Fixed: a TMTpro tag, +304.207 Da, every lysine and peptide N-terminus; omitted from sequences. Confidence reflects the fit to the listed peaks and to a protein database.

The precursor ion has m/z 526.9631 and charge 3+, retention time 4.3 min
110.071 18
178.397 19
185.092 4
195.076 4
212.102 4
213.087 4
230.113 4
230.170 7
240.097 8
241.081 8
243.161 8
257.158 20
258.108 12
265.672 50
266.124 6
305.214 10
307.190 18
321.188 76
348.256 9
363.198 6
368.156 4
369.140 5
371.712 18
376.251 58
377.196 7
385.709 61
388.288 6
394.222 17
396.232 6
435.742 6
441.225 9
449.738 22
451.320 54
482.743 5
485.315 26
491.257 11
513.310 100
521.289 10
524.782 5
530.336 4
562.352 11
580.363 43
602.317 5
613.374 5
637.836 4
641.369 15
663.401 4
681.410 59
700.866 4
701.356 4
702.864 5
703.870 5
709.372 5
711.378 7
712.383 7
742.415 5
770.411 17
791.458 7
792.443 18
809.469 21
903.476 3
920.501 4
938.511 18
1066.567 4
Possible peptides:
1) AHQEQTEK, 0.99
Modified residues: only the fixed ones
Molecular formula: C55[13C]14H113N15[15N]4O22
Calculated mass: 1577.8659 Da
Precursor mass error: +1.0 ppm
Matched intensity: 77%
Cleavages seen: 7 of 7
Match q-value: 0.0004
Organism: Saccharomyces cerevisiae
Observed mass: 1577.867 Da
What each peak is:
- imm H, 110.071
- int(QT-H2O), 212.102
- int(QT), 230.113
- int(QE-H2O), 240.097
- b2++, 257.158
- int(QE), 258.108
- int(HQ), 266.124
- whole tag, 305.214
- b3++, 321.188
- a1, 348.256
- b1, 376.251
- b4-NH3++, 377.196
- b4++, 385.709
- y4-H2O++, 396.232
- b5-NH3++, 441.225
- b5++, 449.738
- y1, 451.320
- a2, 485.315
- b6-H2O++, 491.257
- b2, 513.310
- prec-NH3+++, 521.289
- y6-H2O++, 524.782
- y2-H2O, 562.352
- y2, 580.363
- y7++, 602.317
- a3, 613.374
- b3, 641.369
- y3-H2O, 663.401
- y3, 681.410
- a4, 742.415
- b4, 770.411
- y4-H2O, 791.458
- y4-NH3, 792.443
- y4, 809.469
- y5-H2O, 920.501
- y5, 938.511
- y6, 1066.567

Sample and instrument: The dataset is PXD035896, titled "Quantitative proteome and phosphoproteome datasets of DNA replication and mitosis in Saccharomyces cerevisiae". The specimen is from Saccharomyces cerevisiae. The sample: strain: W303; material: cells; genotype: wild type; medium: YEPD (yeast extract, peptone, glucose); method: TMT isobaric labelling. Proteins were digested with trypsin. How were the ions fragmented? By HCD.